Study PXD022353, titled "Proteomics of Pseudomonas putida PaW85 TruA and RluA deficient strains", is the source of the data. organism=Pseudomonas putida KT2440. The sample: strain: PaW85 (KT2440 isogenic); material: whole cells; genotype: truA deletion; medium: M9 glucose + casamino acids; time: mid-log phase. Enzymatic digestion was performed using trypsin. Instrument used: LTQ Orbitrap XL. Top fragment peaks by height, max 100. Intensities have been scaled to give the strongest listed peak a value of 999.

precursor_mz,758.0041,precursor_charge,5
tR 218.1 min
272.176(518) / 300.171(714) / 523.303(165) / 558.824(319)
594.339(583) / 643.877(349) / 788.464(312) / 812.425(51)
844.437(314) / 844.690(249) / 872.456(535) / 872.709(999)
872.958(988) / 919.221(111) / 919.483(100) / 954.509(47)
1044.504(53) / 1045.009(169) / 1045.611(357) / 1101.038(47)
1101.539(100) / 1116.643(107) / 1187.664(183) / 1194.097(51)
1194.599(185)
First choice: LWLEEGGAKPAFVSGHSLGEYSALVAAGSISLKDAVR (40%); alternatively LWLEEGGAKPAFVSGHSLGEYSALVAAGSLSLKDAVR (20%); alternatively something else (40%)
Neutral mass: 3784.984 Da
Matched peaks for the first candidate: 272.176 = a2; 300.171 = b2; 523.303 = y10++; 558.824 = y11++; 594.339 = y12++; 643.877 = y13++; 788.464 = y7; 1045.611 = y10; 1116.643 = y11; 1187.664 = y12; 1194.097 = b23++